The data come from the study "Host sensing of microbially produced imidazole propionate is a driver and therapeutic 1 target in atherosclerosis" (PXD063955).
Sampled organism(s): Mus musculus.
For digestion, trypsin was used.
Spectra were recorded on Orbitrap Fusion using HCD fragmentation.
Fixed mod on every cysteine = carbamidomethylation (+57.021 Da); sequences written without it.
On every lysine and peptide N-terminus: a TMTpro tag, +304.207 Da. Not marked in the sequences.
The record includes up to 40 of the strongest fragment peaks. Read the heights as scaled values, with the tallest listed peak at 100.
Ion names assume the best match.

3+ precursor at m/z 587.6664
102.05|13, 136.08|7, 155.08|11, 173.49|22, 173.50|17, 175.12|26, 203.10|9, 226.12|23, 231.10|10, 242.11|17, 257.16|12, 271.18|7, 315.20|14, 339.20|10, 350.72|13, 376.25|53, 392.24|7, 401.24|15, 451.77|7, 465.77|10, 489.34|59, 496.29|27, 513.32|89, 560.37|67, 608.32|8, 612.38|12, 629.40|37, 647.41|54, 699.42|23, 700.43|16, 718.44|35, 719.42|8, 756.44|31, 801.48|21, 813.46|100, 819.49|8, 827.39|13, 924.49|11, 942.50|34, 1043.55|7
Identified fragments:
175.12	y1+ +R
513.32	y4+ +PQI
257.16	y4++
612.38	y5+ +V
699.42	y6+ +S
756.44	y7+ +G
813.46	y8+ +G
942.50	y9+ +E
1043.55	y10+ +T
376.25	b1+ +A
489.34	b2+ +I
560.37	b3+ +A
647.41	b4+ +S
718.44	b5+ +A
819.49	b6+ +T
271.18	y2-NH3+
496.29	y4-NH3+
924.49	y9-H2O+
629.40	b4-H2O+
700.43	b5-H2O+
801.48	b6-H2O+
203.10	TE-CO internal
226.12	PQ internal
231.10	TE internal
339.20	PQI internal
102.05	Imm-E
Sequences that fit:
#1 AIASATEGGSVPQIR [firm, 99%]
Modified residues: only the fixed ones | Theoretical neutral mass: 1759.9753 Da | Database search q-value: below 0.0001 | Neutral mass: 1759.977 Da | Residues whose order the peaks leave open: P12-I14